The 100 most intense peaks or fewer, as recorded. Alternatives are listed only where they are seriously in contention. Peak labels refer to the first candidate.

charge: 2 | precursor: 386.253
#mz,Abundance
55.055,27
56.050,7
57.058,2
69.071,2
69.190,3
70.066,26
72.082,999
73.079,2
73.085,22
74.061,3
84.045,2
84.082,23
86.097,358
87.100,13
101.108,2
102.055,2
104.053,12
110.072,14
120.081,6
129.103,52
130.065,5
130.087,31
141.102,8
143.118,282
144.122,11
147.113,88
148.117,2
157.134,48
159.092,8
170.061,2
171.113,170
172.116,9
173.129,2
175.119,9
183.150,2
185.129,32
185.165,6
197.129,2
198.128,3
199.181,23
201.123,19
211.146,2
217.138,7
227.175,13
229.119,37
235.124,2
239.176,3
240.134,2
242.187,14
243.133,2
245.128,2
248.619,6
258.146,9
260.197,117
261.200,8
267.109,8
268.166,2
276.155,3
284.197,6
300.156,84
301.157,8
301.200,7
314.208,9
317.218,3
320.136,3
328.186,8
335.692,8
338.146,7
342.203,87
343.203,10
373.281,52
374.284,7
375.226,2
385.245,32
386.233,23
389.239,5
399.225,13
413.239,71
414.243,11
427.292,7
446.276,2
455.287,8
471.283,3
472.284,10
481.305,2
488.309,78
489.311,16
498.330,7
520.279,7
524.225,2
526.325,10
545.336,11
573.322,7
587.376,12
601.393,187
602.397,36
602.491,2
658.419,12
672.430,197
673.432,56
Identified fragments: 72.082 -> immonium V | 86.097 -> immonium L/I | 143.118 -> a2 | 672.430 -> y6 | 601.393 -> y5 | 171.113 -> b2 | 260.197 -> y2 | 147.113 -> y1 | 342.203 -> int. IDI | 300.156 -> int. AID | 488.309 -> y4 | 413.239 -> int. AIDI | 673.432 -> y6 13C | 373.281 -> y3 | 129.103 -> y1-18 | 157.134 -> int. AI-28 | 229.119 -> int. ID | 602.397 -> y5 13C | 185.129 -> int. AI | 130.087 -> y1-17 | 199.181 -> int. IL-28 | 84.082 -> immonium K-17 | 73.085 -> immonium V 13C | 201.123 -> int. ID-28 | 489.311 -> y4 13C | 242.187 -> y2-18 | 87.100 -> immonium L/I 13C | 399.225 -> b4 | 227.175 -> int. IL | 414.243 -> int. AIDI 13C | 144.122 -> a2 13C | 343.203 -> int. IDI 13C | 172.116 -> b2 13C | 261.200 -> y2 13C | 455.287 -> int. IDIL | 301.157 -> int. AID 13C | 374.284 -> y3 13C | 301.200 -> y5^2 | 284.197 -> b3 | 471.283 -> y4-17 | 101.108 -> immonium K | 148.117 -> y1 13C
Possible sequences:
- VAIDILK, 0.99
PTMs: none; Elemental formula: C36H66N8O10; Calculated monoisotopic mass: 770.4902 Da; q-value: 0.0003; Measured neutral mass: 770.491 Da

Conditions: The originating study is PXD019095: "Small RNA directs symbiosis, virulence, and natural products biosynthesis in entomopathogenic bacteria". Biological source: Photorhabdus laumondii. Proteins were proteolysed with trypsin. Data acquired on Q Exactive.